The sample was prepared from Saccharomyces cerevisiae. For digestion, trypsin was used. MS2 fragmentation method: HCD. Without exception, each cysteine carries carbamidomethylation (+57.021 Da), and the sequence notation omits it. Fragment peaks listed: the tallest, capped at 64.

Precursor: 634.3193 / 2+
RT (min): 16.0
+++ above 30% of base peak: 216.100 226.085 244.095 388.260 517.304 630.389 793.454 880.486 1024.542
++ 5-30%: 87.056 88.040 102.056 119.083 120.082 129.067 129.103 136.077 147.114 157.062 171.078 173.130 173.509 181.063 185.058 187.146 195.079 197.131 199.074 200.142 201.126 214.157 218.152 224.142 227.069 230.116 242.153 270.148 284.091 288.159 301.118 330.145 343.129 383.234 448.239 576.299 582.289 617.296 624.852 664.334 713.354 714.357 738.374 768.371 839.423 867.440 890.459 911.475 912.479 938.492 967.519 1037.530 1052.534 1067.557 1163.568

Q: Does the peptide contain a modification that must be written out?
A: No modifications to list.

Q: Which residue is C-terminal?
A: Lysine, K.

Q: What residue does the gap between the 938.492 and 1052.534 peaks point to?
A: They sit 114.042 apart, and that matches asparagine (N) (residue mass 114.043).

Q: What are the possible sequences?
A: {"TNNVTLEDFSK": "99%"}

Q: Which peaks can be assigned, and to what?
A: [(216.100, "b2"), (199.074, "b2-NH3"), (147.114, "y1"), (839.423, "y7"), (102.056, "Imm-E"), (129.103, "y1-H2O"), (88.040, "Imm-D"), (120.082, "Imm-F"), (87.056, "Imm-N"), (1052.534, "y9"), (330.145, "b3"), (738.374, "y6"), (938.492, "y8")]

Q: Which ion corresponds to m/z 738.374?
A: Peak at m/z 738.374, assigned y6: the last 6 residues (LEDFSK), charge 1+.

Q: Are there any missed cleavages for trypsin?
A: No missed sites.

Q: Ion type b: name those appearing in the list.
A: b2 and b3.